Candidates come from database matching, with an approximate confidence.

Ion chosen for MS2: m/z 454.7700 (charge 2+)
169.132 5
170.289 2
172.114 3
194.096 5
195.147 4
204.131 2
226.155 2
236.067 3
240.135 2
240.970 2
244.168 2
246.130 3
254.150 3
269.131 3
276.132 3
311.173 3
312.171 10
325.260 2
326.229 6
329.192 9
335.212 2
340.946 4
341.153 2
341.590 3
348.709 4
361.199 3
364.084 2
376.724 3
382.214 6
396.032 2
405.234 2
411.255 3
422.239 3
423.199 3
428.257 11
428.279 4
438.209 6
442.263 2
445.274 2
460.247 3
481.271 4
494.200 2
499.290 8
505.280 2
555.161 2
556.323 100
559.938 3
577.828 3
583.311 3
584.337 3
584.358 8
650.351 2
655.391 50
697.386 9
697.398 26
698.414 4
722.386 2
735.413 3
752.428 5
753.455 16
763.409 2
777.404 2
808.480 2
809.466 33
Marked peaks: 329.19 [y3 +GPR], 428.26 [y4 +V], 499.29 [y5 +A], 556.32 [y6 +G], 655.39 [y7 +V], 752.43 [y8 +P], 376.72 [y8^2], 809.47 [y9 +G], 405.23 [y9^2], 254.15 [b3 +VGP], 481.27 [b6 +VGA], 312.17 [y3-17], 735.41 [y8-17], 335.21 [b4-18], 226.16 [a3], 311.17 [GPVG internal]
Sequence: VGPVGAVGPR 99%
PTMs: none
Molecular formula: C40H69N13O11
Theoretical neutral mass: 907.5240 Da
Precursor error: +1.6 ppm
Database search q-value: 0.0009
Protein match: Collagen alpha-2(I) chain (Col1a2, Q01149)
Residues: 993-1002
Protein's organism: Mus musculus

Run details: This sample is of Mus musculus origin. The protein sample was treated with trypsin for digestion. Instrument | impact II.